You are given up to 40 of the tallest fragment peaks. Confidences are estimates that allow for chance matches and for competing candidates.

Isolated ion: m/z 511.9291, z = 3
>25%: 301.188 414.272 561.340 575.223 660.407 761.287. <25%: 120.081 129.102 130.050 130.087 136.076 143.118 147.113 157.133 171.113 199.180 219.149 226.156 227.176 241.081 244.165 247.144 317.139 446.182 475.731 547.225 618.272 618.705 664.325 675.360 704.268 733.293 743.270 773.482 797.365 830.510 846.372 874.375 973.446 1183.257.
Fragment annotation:
120.08 → imm(F)
129.10 → y1-H2O
130.09 → y1-NH3
143.12 → GI-CO internal
147.11 → y1
171.11 → GI internal
219.15 → VF-CO internal
226.16 → y2-H2O
244.17 → y2
247.14 → VF internal
301.19 → y3
317.14 → b2
414.27 → y4
446.18 → b3
547.23 → a4
561.34 → y5
575.22 → b4
660.41 → y6
704.27 → b5
733.29 → a6
743.27 → b6-H2O
761.29 → b6
773.48 → y7
830.51 → y8
846.37 → a7
874.38 → b7
973.45 → b8
Rank 1: RC[Carbamidomethyl]EEEGIVFIGPK
Chance of being right: 0.99
Alternatives: -
Modified residues: carbamidomethylation on C2
Molecular formula: C67H108N18O21S
Matched intensity: 88%
Bonds covered: 11 of 12
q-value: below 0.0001
From protein: Pyruvate carboxylase (pyc, Q9KWU4)
Organism: Bacillus subtilis
Order taken from the database: R1-C2

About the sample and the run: Species listed for the study: Escherichia coli and Bacillus subtilis subsp. subtilis 6051-HGW. Recorded for this sample: strain: ATCC 6051; material: cells; medium: Bacillus minimal medium with glucose; treatment: glucose-2-13C labeling; dose: 0% 13C2 glucose (natural abundance). Proteins were subjected to digestion with trypsin. For these measurements the instrument was Q Exactive Plus and fragmentation was done by HCD.